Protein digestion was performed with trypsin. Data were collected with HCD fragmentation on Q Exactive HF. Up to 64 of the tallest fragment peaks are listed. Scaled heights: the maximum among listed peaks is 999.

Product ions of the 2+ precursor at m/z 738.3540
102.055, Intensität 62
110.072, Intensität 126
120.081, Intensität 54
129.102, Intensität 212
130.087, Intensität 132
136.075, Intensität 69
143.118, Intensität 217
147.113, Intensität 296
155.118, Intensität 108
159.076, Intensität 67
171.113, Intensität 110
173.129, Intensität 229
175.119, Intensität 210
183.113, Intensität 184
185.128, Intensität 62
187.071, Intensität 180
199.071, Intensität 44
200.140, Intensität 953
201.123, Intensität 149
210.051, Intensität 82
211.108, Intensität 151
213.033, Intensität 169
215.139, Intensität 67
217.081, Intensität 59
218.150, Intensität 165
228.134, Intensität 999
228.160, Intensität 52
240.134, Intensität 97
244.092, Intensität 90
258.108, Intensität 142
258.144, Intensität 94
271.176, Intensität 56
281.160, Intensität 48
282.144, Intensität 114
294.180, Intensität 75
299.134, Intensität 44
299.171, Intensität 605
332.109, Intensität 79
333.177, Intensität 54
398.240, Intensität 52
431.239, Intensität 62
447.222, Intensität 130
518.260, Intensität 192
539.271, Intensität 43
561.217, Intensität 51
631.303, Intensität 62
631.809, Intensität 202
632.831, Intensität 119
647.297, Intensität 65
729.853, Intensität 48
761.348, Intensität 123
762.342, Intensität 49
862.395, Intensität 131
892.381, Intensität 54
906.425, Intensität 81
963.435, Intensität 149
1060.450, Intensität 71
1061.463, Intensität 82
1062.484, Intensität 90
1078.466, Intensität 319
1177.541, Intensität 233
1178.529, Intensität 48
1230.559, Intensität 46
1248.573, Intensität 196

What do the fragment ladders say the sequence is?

The uncharged mass of the precursor at m/z 738.3540 (2+) is 1474.693 Da.

y series from the C-terminal end, starting value H2O + H+ (19.018):
y1 147.113: +128.095 = K
y2 218.150: +71.037 = A
y3 333.177: +115.027 = D
y4 447.222: +114.045 = N
y5 518.260: +71.038 = A
y6 647.297: +129.037 = E
y7 761.348: +114.051 = N
y8 862.395: +101.047 = T
y9 963.435: +101.040 = T
y10 1078.466: +115.031 = D
y11 1177.541: +99.075 = V
y12 1248.573: +71.032 = A
Between the last y ion and the whole peptide (MH+): 227.13 = possibly A + R, or L/I + N, or Q + V

The b series goes from the N-terminus, and its starting value is a proton (1.007):
b2 228.134: +227.127 = possibly A + R, or L/I + N, or Q + V
b3 299.171: +71.037 = A
b4 398.240: +99.069 = V

Putting the steps together: <227.127>AVDTTNEANDAK. This is not a full sequence.

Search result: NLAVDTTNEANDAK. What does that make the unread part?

The gap of 227.127 is NL, calculated 227.127.
The whole peptide comes to 1474.690 Da, against 1474.693 measured.

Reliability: 0.99
Peak labels:
immonium E	102.055
y1-H2O	129.102
y1-NH3	130.087
internal AV-CO	143.118
y1	147.113
internal DA-CO	159.076
internal AV	171.113
internal LA	185.128
internal DA	187.071
internal DT-H2O	199.071
a2	200.140
y2-NH3	201.123
b2-NH3	211.108
internal DT	217.081
y2	218.150
b2	228.134
internal NE	244.092
a3	271.176
b3-H2O	281.160
b3-NH3	282.144
b3	299.171
y3	333.177
b4	398.240
y4	447.222
y5	518.260
y6	647.297
y7	761.348
y8	862.395
y9	963.435
y10-H2O	1060.450
y10-H2O isotope	1061.463
y10	1078.466
y11	1177.541
y12-H2O	1230.559
y12	1248.573